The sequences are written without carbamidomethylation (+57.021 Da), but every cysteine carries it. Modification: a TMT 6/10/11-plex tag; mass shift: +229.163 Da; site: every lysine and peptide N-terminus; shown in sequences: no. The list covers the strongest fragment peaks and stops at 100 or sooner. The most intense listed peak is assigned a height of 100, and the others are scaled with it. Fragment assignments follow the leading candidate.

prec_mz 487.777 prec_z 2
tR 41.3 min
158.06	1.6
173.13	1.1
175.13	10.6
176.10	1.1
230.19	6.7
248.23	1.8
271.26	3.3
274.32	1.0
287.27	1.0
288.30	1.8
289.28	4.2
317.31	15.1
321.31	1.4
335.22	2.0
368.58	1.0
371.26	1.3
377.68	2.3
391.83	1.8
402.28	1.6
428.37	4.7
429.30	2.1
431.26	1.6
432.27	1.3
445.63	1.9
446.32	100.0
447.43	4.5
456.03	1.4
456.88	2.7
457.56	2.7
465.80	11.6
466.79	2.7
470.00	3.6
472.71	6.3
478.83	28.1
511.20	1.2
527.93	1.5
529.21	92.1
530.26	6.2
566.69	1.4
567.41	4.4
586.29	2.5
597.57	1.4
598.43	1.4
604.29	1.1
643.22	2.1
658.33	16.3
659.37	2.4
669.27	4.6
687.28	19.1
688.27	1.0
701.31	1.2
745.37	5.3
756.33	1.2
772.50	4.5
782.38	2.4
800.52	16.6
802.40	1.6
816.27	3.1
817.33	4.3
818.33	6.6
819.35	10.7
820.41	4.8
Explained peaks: 446.32 (b2); 529.21 (y5 or b3-H2O); 478.83 (parent-H2O++); 800.52 (b6); 175.13 (y1); 772.50 (a6); 447.43 (b2 isotope); 586.29 (b4-H2O)
Proposed sequence: TDTGPVR - highly likely, 95%
PTMs: only the fixed ones
Calculated monoisotopic mass: 973.5395 Da
Intensity explained: 57%
Cleavages seen: 2 of 6
From protein: Uncharacterized protein (PAPYR_8391, A0ABQ8UEX9)
Organism: Paratrimastix pyriformis
Precursor neutral mass: 973.539 Da
Order taken from the database: T1-D2, T3-V6

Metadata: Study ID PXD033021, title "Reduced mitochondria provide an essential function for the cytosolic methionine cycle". Species of origin: Paratrimastix pyriformis. Conditions of this sample: material: cells; tmt channels: differential centrifugation subcellular fractions (LOPIT). Digestion enzyme: trypsin. Setup: Orbitrap Fusion, CID. Fragment tolerance: 0.5 m/z.